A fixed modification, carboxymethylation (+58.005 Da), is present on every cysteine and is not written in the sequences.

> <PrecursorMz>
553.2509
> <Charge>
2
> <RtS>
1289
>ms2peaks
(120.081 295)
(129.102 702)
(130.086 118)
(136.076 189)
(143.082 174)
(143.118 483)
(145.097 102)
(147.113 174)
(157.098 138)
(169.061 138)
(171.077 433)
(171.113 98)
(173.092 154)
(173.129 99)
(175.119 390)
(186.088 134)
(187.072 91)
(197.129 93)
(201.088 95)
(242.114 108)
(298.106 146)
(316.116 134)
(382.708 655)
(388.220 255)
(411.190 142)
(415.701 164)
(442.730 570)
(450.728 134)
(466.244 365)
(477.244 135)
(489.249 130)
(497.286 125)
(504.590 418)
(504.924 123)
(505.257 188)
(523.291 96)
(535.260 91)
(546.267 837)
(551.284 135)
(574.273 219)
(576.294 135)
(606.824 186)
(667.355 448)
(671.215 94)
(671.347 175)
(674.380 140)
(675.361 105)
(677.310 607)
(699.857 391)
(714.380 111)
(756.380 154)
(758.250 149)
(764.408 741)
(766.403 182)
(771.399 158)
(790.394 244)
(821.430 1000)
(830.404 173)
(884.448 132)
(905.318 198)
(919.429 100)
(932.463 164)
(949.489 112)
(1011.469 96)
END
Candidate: EGELMGAQDR (99%)
PTMs: none; Elemental formula: C43H72N14O18S; Intensity explained: 19%; Backbone bonds with an ion: 6 of 9; Observed mass: 1104.487 Da
Ions assigned:
546.267	y5
677.310	y6
175.119	y1
790.394	y7
298.106	b3-H2O
411.190	b4-H2O
169.061	b2-H2O
316.116	b3
489.249	y4
919.429	y8
187.072	b2

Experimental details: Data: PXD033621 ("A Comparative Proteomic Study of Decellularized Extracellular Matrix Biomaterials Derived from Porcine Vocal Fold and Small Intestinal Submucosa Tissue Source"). Sample species: Sus scrofa. Conditions of this sample: material: vocal fold; treatment: decellularized. Protein cleavage by trypsin. MS used: Orbitrap Fusion.